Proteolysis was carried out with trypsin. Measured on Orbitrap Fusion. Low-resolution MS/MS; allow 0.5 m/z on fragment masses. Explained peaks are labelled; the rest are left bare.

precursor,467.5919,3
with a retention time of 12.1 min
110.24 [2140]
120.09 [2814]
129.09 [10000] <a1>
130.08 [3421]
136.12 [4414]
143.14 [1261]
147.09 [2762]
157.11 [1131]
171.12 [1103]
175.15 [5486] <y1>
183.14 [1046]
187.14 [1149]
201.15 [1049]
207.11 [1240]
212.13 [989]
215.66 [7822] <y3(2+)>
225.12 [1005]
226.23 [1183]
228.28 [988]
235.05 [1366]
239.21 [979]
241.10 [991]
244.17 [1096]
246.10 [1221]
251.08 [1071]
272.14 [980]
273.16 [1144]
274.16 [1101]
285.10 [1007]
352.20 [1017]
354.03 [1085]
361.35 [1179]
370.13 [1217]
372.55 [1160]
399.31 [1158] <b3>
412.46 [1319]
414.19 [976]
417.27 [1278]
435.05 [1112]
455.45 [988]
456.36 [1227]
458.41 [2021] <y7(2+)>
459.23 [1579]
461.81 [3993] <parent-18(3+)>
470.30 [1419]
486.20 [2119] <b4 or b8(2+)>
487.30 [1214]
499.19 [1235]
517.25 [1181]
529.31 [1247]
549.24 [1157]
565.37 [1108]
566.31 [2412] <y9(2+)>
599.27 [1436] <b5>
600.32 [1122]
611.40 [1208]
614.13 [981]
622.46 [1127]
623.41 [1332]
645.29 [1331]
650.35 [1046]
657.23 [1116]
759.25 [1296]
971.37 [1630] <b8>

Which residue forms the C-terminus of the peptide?
R, that is, arginine.

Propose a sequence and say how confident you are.
1. RLESLQEDVRR (confident)

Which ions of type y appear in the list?
y1, y3, y7 and y9.

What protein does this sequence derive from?
Cell division cycle 5, isoform A (Cdc5, Q9W0R0, Drosophila melanogaster), residues 759 to 769.